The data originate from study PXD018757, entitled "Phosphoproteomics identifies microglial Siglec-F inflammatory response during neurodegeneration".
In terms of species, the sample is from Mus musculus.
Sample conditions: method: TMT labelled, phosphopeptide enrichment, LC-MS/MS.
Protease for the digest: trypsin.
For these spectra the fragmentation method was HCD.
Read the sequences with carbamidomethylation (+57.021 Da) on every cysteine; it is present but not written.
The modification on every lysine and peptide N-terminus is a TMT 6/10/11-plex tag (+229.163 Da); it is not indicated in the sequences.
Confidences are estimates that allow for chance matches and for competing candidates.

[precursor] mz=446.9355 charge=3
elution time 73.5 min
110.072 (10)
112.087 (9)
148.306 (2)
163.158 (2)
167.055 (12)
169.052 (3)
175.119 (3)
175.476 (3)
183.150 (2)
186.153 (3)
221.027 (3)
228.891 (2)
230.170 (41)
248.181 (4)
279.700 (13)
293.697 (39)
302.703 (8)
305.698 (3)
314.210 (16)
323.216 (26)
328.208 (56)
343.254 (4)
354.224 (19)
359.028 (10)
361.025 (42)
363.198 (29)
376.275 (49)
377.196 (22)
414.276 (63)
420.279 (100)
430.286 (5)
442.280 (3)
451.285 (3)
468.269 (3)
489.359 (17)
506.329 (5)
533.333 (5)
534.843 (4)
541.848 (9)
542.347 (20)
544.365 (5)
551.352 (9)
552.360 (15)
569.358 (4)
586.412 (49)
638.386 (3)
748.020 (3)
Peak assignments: 376.275 = y1 +K, 489.359 = y2 +L, 586.412 = y3 +P, 343.254 = b1 +L, 430.286 = b2 +S, 293.697 = b3(2+) +R, 377.196 = b4(2+) +S[Phospho], 569.358 = b3-NH3, 328.208 = b4-H3PO4(2+), 414.276 = parent-H3PO4(3+), 112.087 = imm. R-NH3, 230.170 = intact tag
Leading candidate: LSRS[Phospho]PLK
Posterior probability: 0.98
Other contenders: none
Calculated mass: 1337.7838 Da
Error: +0.7 ppm
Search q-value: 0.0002
Neutral mass: 1337.785 Da